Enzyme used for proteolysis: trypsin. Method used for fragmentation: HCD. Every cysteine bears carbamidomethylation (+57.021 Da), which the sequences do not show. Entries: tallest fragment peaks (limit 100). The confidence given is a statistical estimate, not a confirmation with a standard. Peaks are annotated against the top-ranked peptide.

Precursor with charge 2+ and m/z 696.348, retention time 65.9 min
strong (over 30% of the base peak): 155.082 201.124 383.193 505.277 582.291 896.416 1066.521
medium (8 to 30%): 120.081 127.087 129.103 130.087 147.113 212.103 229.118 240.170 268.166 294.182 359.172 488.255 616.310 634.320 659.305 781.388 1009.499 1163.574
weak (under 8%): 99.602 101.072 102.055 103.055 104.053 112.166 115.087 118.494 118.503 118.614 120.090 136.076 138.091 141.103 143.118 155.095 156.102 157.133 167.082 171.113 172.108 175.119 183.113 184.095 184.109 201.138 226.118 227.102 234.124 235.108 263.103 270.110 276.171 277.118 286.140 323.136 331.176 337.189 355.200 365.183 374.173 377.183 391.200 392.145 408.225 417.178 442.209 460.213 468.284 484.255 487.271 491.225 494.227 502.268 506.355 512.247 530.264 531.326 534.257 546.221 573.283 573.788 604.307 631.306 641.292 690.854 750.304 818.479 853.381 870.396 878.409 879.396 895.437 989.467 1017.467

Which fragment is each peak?
147.113 y1 | 294.182 y2 | 408.225 y3 | 505.277 y4 | 634.320 y5 | 781.388 y6 | 391.200 y6^2+ | 896.416 y7 | 1009.499 y8 | 1066.521 y9 | 1163.574 y10 | 582.291 y10^2+ | 229.118 b2 | 383.193 b4 | 129.103 y1-H2O | 130.087 y1-NH3 | 276.171 y2-H2O | 488.255 y4-NH3 | 616.310 y5-H2O | 878.409 y7-H2O | 879.396 y7-NH3 | 573.283 y10-H2O^2+ | 365.183 b4-H2O | 201.124 a2 | 355.200 a4 | 127.087 int PG-CO | 143.118 int GL-CO | 155.082 int PG | 171.113 int GL | 184.109 int PN-CO | 212.103 int PN | 227.102 int EP | 235.108 int DF-CO | 263.103 int DF | 268.166 int LPG | 277.118 int FE | 286.140 int GLD | 359.172 int PNF | 374.173 int FEP | 392.145 int DFE | 530.264 int PGLDF | 659.305 int PGLDFE | 102.055 imm. E | 120.081 imm. F

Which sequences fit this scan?
DLPGLDFEPNFK
Match probability: 99%